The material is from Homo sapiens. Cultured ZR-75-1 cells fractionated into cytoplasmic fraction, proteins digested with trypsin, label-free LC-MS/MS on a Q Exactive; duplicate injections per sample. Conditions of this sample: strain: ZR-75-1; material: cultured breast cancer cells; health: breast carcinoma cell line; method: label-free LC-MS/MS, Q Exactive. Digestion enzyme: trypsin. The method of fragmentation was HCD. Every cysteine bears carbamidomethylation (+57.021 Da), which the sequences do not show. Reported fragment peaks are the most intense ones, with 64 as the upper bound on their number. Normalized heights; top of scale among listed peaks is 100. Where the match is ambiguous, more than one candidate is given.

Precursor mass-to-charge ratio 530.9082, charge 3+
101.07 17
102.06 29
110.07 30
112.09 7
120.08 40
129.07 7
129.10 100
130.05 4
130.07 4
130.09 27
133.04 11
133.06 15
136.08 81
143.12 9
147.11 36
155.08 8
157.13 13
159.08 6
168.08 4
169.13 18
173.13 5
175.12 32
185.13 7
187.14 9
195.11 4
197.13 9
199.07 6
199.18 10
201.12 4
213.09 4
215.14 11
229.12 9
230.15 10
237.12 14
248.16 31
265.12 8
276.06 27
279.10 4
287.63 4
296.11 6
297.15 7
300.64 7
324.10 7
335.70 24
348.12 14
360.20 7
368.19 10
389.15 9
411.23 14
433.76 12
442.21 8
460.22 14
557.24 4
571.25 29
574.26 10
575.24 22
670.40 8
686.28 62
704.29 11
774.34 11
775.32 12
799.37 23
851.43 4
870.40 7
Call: QGKYDEAIDCYTK 99%
PTMs: only the fixed ones
Elemental formula: C68H103N17O25S
Calculated mass: 1589.7032 Da
Precursor error: -0.3 ppm
Explained intensity: 67%
Source protein: RNA polymerase II-associated protein 3 (RPAP3, Q9H6T3)
Protein positions: 146-158
Neutral mass: 1589.703 Da
Assigned peaks: [(101.07, "a1"), (102.06, "imm(E)"), (129.10, "y1-H2O"), (130.09, "y1-NH3"), (133.04, "imm(C(cam))"), (136.08, "imm(Y)"), (147.11, "y1"), (157.13, "AI-CO internal"), (168.08, "b2-H2O"), (185.13, "AI internal"), (201.12, "ID-CO internal"), (229.12, "ID internal"), (230.15, "y2-H2O"), (237.12, "YT-CO internal"), (248.16, "y2"), (265.12, "YT internal"), (276.06, "DC internal"), (279.10, "YD internal"), (287.63, "b5-H2O^2"), (296.11, "CY-CO internal"), (297.15, "b3-NH3"), (324.10, "CY internal"), (389.15, "IDC internal"), (411.23, "y3"), (460.22, "b4-NH3"), (571.25, "y4"), (574.26, "b5-H2O"), (575.24, "b5-NH3"), (686.28, "y5"), (704.29, "b6-NH3"), (774.34, "b7-H2O"), (775.32, "b7-NH3"), (799.37, "y6"), (870.40, "y7")]